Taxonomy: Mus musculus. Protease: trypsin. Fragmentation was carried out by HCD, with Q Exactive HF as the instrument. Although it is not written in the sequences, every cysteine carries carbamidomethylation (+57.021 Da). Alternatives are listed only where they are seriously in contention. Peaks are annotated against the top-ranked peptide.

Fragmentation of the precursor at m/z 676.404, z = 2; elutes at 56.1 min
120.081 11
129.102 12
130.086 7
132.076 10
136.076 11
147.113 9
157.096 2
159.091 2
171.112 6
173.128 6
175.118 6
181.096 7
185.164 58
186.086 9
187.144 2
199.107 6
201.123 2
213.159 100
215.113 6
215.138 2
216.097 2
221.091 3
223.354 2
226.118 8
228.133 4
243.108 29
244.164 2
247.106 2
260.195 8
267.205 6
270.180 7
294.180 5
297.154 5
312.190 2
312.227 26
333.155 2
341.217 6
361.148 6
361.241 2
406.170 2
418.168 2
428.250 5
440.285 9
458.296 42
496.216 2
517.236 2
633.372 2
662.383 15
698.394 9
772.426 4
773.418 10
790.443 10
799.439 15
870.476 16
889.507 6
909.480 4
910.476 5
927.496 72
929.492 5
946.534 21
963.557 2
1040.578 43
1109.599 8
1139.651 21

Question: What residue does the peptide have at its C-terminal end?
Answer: L/I, that is, leucine or isoleucine.

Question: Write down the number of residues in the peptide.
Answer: Peptide length = 13 residues.

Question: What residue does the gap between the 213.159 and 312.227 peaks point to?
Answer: Here the gap is 99.068, a match for valine (V) with its residue mass of 99.068.

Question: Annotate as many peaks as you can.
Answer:
171.112 int(LG)
185.164 a2
213.159 b2
216.097 int(TN)
226.118 int(PQ)
270.180 int(VLG)
297.154 int(PQA)
312.227 b3
341.217 int(VLGA)
428.250 y4
698.394 y6
799.439 y7
870.476 y8
909.480 y9-H2O
910.476 y9-NH3
927.496 y9
1040.578 y10
1139.651 y11

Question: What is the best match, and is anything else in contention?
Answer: VLVLGATNRPQAL
Match confidence: 99%
Runners-up: none found

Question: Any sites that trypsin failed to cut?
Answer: Missed sites: 0.

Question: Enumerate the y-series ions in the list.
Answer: y4, y6, y7, y8, y9, y10 and y11.

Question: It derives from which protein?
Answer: ATPase family gene 2 protein homolog A (Afg2a, Q3UMC0), residues 493 to 505.

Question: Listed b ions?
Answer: b2 and b3.